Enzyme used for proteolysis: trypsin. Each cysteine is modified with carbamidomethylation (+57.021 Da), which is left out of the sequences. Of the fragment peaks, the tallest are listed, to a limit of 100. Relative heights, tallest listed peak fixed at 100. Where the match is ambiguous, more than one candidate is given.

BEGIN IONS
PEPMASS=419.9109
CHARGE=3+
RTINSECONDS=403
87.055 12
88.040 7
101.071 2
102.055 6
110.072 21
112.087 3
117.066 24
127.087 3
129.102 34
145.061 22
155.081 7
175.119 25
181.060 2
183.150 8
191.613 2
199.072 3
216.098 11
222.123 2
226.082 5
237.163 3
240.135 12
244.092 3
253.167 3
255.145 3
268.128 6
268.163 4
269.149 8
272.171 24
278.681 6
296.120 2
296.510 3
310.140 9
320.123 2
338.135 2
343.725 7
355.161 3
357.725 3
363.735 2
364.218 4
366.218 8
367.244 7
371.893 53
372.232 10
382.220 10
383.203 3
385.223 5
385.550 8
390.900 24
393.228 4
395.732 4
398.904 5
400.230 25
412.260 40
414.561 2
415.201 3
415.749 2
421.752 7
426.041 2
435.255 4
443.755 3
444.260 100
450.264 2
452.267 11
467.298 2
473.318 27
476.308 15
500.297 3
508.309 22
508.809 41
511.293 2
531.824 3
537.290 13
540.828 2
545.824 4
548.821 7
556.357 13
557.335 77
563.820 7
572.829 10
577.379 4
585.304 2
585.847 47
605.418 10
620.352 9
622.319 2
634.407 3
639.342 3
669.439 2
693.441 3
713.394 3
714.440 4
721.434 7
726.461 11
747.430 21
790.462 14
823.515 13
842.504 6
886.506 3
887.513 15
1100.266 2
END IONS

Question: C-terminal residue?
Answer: R, arginine.

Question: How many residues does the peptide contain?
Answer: The peptide is 11 residues long.

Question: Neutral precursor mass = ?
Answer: Neutral mass = 3 × (m/z − 1.00728) = 1256.711 Da.

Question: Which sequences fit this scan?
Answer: SGPIRPLHQPR (confidence 0.99)

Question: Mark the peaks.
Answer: 557.335 (y9++), 371.893 (y9+++), 585.847 (y10++), 508.809 (y8++), 175.119 (y1), 400.230 (y3), 272.171 (y2), 390.900 (y10+++), 117.066 (a2), 145.061 (b2), 747.430 (y6), 110.072 (H immonium), 537.290 (y4), 452.267 (y7++), 382.220 (y3-H2O), 269.149 (y4++), 721.434 (b7), 367.244 (int(PIR)), 548.821 (y9-NH3++), 577.379 (int(PIRPL)), 714.440 (int(PIRPLH)), 268.163 (int(GPI)), 886.506 (y7-NH3), 383.203 (y3-NH3), 693.441 (a7), 500.297 (y8-NH3++), 112.087 (R-NH3 immonium), 443.755 (y7-NH3++), 255.145 (y2-NH3), 511.293 (b5), 101.071 (Q immonium)
Another precursor seems to contribute: NEKPGLM(+15.99)GLKR (3+, m/z 420.24): 244.092 (b2), 473.318 (y4), 620.352 (y5), 639.342 (b6), 790.462 (y7), 887.513 (y8)